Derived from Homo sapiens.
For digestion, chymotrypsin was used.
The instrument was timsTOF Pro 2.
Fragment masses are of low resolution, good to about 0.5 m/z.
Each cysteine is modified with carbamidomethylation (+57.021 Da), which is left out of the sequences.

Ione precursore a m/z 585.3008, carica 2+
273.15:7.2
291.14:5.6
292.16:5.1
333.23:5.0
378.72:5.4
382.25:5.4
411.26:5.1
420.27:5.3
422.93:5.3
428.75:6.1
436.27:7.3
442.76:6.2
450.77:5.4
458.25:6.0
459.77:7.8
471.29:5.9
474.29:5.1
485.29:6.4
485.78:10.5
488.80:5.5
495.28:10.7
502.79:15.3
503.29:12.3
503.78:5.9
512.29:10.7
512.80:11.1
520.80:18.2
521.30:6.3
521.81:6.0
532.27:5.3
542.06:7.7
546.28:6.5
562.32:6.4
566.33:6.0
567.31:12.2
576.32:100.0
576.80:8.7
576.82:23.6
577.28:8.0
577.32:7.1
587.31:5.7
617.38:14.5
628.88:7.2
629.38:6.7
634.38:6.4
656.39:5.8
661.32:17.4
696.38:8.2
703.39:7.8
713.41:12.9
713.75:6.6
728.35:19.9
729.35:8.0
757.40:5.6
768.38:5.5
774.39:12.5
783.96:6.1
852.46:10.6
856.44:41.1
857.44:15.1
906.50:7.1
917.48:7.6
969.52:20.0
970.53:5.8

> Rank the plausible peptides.
EAIKRDFGSF
Reliability: 99%

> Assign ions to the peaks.
576.32 is precursor-H2O 2+, 856.44 is y7, 969.52 is y8, 728.35 is y6, 520.80 is y9 2+, 502.79 is b9 2+, 857.44 is y7 M+1, 713.41 is b6, 696.38 is b6-NH3, 729.35 is y6 M+1, 917.48 is b8, 970.53 is y8 M+1

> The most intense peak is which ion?
m/z 576.32 corresponds to precursor-H2O 2+, i.e. the whole peptide after loss of water.

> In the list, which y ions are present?
y6, y7, y8 and y9.